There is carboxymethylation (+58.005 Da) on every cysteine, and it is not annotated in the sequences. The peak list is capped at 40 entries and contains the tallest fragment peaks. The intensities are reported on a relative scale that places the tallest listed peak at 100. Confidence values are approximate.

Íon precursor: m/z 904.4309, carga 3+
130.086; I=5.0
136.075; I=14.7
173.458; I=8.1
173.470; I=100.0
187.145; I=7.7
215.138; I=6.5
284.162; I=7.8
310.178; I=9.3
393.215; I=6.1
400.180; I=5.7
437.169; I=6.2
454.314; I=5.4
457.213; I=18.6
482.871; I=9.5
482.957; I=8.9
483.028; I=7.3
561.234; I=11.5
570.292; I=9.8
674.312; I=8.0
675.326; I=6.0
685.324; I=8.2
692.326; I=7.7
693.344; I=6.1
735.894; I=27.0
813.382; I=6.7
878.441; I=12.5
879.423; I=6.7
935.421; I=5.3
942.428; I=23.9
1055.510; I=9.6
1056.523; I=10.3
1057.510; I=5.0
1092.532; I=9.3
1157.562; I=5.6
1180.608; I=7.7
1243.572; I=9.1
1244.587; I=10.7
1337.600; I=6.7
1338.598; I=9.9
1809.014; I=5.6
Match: AADGTYILNGDYTLSTLEQDIM[+15.9949]YK (strong, 90%)
Modifications: oxidation on M22 | Formula: C119H183N27O43S | Mass error: +0.9 ppm | Share of listed intensity explained: 38% | Backbone bonds with an ion: 8 of 23 | Source protein: A disintegrin and metalloproteinase with thrombospondin motifs 1 (ADAMTS1, Q9UHI8) | Protein's organism: Homo sapiens | Precursor neutral mass: 2710.271 Da
Peak labels:
y1-NH3	130.086
imm(Y)	136.075
y2	310.178
y3-CH4SO	393.215
DGTY internal	437.169
y3	457.213
b6-H2O	561.234
y4	570.292
b7-H2O	674.312
y5	685.324
b7	692.326
y6	813.382
y7	942.428
y8	1055.510
y8+i	1056.523
b13-H2O	1337.600
b13-NH3	1338.598

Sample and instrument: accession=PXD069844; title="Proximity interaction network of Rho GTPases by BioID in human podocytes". Species of origin: Homo sapiens. The sample: material: immortalized podocytes, streptavidin pulldown. Enzyme used for proteolysis: trypsin. Mass spectrometer used: Orbitrap Fusion.